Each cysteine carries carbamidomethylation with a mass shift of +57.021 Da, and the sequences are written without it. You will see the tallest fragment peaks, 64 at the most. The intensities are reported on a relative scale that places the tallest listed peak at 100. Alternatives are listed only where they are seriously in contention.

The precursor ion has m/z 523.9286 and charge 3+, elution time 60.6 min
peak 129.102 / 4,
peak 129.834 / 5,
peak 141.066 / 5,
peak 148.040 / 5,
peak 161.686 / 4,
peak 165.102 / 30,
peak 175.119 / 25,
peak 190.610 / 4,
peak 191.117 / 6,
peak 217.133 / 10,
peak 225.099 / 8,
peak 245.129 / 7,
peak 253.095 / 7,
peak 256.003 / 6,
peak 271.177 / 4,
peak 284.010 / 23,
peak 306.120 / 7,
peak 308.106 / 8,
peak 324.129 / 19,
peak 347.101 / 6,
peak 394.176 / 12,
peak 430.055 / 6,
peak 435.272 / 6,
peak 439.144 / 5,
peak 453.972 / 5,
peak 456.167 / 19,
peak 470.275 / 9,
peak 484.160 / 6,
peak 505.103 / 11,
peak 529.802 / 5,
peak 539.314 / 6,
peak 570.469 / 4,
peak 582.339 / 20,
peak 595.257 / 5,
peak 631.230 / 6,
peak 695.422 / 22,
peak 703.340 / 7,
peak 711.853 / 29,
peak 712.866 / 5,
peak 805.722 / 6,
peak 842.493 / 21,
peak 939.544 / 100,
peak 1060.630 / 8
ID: FCADHPFLFFIR (0.99)
Modified residues: only the fixed ones
Chemical formula: C77H104N18O16S
Monoisotopic mass: 1568.7598 Da
Precursor error: +2.6 ppm
Explained intensity: 62%
Backbone bonds with an ion: 8 of 11
Neutral mass: 1568.764 Da
Residues whose order the peaks leave open: A3-H5, F10-I11
Peak assignments:
peak 129.102 / 4 unknown,
peak 129.834 / 5 unknown,
peak 141.066 / 5 unknown,
peak 148.040 / 5 unknown,
peak 161.686 / 4 unknown,
peak 165.102 / 30 unknown,
peak 175.119 / 25 y1,
peak 190.610 / 4 unknown,
peak 191.117 / 6 unknown,
peak 217.133 / 10 int PF-CO,
peak 225.099 / 8 int DH-CO,
peak 245.129 / 7 int PF,
peak 253.095 / 7 int DH,
peak 256.003 / 6 unknown,
peak 271.177 / 4 y2-NH3,
peak 284.010 / 23 unknown,
peak 306.120 / 7 unknown,
peak 308.106 / 8 b2,
peak 324.129 / 19 int ADH,
peak 347.101 / 6 int CAD,
peak 394.176 / 12 unknown,
peak 430.055 / 6 unknown,
peak 435.272 / 6 y3,
peak 439.144 / 5 unknown,
peak 453.972 / 5 unknown,
peak 456.167 / 19 unknown,
peak 470.275 / 9 y7 2+,
peak 484.160 / 6 int CADH,
peak 505.103 / 11 unknown,
peak 529.802 / 5 unknown,
peak 539.314 / 6 unknown,
peak 570.469 / 4 unknown,
peak 582.339 / 20 y4,
peak 595.257 / 5 unknown,
peak 631.230 / 6 b5,
peak 695.422 / 22 y5,
peak 703.340 / 7 y11-NH3 2+,
peak 711.853 / 29 y11 2+,
peak 712.866 / 5 unknown,
peak 805.722 / 6 unknown,
peak 842.493 / 21 y6,
peak 939.544 / 100 y7,
peak 1060.630 / 8 unknown

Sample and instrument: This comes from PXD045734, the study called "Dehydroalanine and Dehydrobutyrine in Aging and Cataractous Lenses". Taxonomy: Homo sapiens. Sample conditions: material: lens fiber cells; extract: urea-insoluble fraction; lens region: inner nucleus. Proteins were cut into peptides with trypsin. Note that the data were acquired on Q Exactive with HCD fragmentation.